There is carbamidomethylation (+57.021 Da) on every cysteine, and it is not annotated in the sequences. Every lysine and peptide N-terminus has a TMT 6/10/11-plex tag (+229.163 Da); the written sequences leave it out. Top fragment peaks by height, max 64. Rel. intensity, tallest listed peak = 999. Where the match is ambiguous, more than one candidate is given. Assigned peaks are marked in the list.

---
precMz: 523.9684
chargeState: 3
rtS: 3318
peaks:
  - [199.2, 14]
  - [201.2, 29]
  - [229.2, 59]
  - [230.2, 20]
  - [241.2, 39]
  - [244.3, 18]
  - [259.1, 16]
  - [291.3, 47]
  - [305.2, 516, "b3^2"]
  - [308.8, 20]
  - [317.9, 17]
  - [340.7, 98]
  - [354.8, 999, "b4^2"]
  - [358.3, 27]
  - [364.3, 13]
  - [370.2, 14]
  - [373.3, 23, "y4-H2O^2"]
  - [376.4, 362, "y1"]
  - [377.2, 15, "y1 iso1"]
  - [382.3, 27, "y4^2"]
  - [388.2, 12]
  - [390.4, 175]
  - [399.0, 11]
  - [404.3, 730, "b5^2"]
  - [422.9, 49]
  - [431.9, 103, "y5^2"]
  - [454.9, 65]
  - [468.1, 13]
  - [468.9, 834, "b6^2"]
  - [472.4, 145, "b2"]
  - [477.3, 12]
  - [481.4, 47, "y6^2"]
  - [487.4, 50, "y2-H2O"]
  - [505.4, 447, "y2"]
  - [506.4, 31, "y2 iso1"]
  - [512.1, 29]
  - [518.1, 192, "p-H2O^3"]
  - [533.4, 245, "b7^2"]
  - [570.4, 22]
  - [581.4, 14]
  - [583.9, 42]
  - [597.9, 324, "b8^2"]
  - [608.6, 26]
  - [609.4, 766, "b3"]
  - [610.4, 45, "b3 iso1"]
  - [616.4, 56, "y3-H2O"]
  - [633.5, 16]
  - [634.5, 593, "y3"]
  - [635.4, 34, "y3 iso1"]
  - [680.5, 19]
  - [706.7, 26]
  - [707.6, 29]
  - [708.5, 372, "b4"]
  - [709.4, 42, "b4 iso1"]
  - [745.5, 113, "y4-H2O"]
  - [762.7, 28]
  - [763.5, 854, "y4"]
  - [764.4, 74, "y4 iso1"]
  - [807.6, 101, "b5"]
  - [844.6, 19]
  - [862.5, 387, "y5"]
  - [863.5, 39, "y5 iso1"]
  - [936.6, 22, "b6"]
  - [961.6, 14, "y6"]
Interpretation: LEHVVEEEK, 99%
Modifications: only the fixed ones
Theoretical neutral mass: 1568.8816 Da
Share of listed intensity explained: 89%
Bonds covered: 7 of 8
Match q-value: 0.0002
From protein: Replication factor C subunit 5 (RFC5, P40937)
Precursor neutral mass: 1568.883 Da
Residues the ladder does not order: L1-E2

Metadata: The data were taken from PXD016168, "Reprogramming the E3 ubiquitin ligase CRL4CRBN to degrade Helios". Biological source: Homo sapiens. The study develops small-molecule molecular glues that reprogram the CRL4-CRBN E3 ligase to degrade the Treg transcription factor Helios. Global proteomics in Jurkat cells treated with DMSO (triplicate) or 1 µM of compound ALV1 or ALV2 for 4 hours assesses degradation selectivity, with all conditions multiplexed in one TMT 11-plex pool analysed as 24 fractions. Recorded for this sample: run type: fraction series; strain: Jurkat; material: cells; health: T-cell acute lymphoblastic leukemia cell line; time: 4 hours; tmt channels: vehicle (DMSO) x3, ALV1 1 µM, ALV2 1 µM; fraction: 20. Proteins were subjected to digestion with trypsin. MS/MS on Orbitrap Fusion Lumos, fragmentation by CID. The fragment scans are low resolution (about ±0.5 m/z).